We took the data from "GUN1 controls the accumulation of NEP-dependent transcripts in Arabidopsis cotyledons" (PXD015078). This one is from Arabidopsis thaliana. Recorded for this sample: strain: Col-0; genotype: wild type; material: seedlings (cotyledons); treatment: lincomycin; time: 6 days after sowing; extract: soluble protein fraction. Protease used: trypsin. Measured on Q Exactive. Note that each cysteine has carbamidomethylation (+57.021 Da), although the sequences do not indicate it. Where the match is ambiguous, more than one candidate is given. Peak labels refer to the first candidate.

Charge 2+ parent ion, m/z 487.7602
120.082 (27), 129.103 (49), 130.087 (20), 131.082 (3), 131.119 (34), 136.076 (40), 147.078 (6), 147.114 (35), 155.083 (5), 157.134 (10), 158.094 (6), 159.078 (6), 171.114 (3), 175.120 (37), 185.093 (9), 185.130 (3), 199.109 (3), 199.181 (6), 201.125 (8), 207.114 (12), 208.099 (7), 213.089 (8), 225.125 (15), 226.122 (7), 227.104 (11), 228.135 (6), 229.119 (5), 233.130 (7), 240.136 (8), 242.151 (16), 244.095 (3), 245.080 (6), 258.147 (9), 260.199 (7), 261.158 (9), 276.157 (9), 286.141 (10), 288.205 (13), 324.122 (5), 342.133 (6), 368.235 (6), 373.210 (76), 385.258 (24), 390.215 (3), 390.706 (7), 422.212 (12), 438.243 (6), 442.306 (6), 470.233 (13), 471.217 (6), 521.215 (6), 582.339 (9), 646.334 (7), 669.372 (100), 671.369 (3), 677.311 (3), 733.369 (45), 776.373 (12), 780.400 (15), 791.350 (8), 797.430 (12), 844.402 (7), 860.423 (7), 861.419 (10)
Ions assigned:
y6-64: 669.372
y6: 733.369
y1: 175.120
y3: 385.258
b2: 242.151
b2-17: 225.125
y2: 288.205
y7-18^2: 422.212
y7-64: 797.430
y5-64: 582.339
y7-17: 844.402
y5: 646.334
y1-17: 158.094
y3-17: 368.235
Sequence: LQSNM[Oxidation]PLR
Confidence: almost certain
Modified residues: oxidation on M5 | Elemental formula: C40H71N13O13S | Calculated monoisotopic mass: 973.5015 Da | Precursor mass error: +4.5 ppm | Intensity explained: 34% | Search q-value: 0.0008 | From protein: Mevalonate kinase (At5g27450, P46086) | Taxon: Arabidopsis thaliana